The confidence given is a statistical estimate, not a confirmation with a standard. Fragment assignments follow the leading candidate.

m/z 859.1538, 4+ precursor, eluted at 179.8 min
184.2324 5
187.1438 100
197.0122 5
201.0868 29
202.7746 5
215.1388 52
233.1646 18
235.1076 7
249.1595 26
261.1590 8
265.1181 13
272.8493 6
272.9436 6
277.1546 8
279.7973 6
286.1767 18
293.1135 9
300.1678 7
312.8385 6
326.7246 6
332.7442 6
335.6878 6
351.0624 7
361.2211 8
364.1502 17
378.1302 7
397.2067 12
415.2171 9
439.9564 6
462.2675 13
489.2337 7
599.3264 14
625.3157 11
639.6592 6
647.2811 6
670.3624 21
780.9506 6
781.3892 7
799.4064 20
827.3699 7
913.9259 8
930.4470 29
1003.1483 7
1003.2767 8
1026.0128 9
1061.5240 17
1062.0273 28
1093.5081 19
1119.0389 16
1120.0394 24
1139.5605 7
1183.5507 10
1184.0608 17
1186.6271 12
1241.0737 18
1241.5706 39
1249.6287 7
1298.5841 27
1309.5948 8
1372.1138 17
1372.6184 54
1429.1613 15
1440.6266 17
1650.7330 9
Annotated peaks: 361.2211 y3 +VSR, 462.2675 y4 +T, 599.3264 y5 +H, 300.1678 y5^2+, 670.3624 y6 +A, 335.6878 y6^2+, 799.4064 y7 +E, 930.4470 y8 +M, 1093.5081 y9 +Y, 1309.5948 y11 +SE, 1440.6266 y12 +M, 1026.0128 y17^2+, 1061.5240 y18^2+ +A, 1119.0389 y19^2+ +D, 1183.5507 y20^2+ +E, 1241.0737 y21^2+ +D, 1298.5841 y22^2+ +D, 1372.1138 y23^2+ +F, 215.1388 b2 +TL, 286.1767 b3 +A, 415.2171 b4 +E, 781.3892 y7-H2O, 1650.7330 y14-H2O, 397.2067 b4-H2O, 187.1438 a2, 201.0868 int(AE), 233.1646 int(LF-CO), 249.1595 int(YL-CO), 261.1590 int(LF), 265.1181 int(EY-CO), 277.1546 int(YL), 293.1135 int(EY), 364.1502 int(AEY), 378.1302 int(FDD), 1062.0273 y18^2+ M+1, 1184.0608 y20^2+ M+1, 1241.5706 y21^2+ M+1, 1372.6184 y23^2+ M+1
Candidates, best first:
#1 TLAEYLFDDEDALIRIDMSEYMEAHTVSR (prob. 0.99)
Modifications: none
Monoisotopic mass: 3432.5854 Da
Species: Chlorobaculum tepidum
Stretches of unproven order: T1-L2, Y5-L6, L13-D17, S19-E20, V27-R29

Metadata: The sample under study is from Chlorobaculum tepidum TLS. Conditions of this sample: material: whole cell lysate; time: 40 hours post incubation. Peptides were produced with trypsin as the protease. Tandem mass spectra were obtained by HCD.